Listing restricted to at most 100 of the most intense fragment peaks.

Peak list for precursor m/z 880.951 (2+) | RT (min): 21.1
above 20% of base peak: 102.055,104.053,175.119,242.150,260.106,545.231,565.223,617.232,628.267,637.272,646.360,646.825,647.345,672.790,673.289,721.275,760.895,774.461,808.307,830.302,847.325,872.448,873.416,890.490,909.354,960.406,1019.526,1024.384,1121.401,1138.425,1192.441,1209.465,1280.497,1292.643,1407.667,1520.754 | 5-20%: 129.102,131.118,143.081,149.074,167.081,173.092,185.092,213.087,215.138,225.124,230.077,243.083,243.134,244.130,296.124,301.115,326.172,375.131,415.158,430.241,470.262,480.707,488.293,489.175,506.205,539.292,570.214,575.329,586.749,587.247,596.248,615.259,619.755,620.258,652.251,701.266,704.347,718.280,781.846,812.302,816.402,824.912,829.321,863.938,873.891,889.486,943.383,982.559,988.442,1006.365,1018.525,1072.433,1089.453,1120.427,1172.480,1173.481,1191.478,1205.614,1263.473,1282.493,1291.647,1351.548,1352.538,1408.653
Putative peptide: LQLDSWEDKASGQKR, good
Chemical formula: C75H121N23O26
Matched intensity: 15%
Cleavages seen: 9 of 14
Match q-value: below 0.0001
Precursor neutral mass: 1759.887 Da
Fragment matches:
175.119 → y1
488.293 → y4
575.329 → y5
646.360 → y6
774.461 → y7
889.486 → y8
1018.525 → y9
1291.647 → y11
242.150 → b2
470.262 → b4
225.124 → b2-NH3
539.292 → b5-H2O
872.448 → prec-NH3^2+
102.055 → Imm-E
890.490 → y8 M+1

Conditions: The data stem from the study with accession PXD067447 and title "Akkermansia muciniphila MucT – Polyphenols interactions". The sample derives from Akkermansia muciniphila ATCC BAA-835. Conditions of this sample: strain: MucT (ATCC BAA-835); material: cells; medium: basal medium; treatment: vehicle control; time: 12 h. The proteins underwent trypsin digestion. Spectra were recorded on Orbitrap Exploris 480 using HCD fragmentation.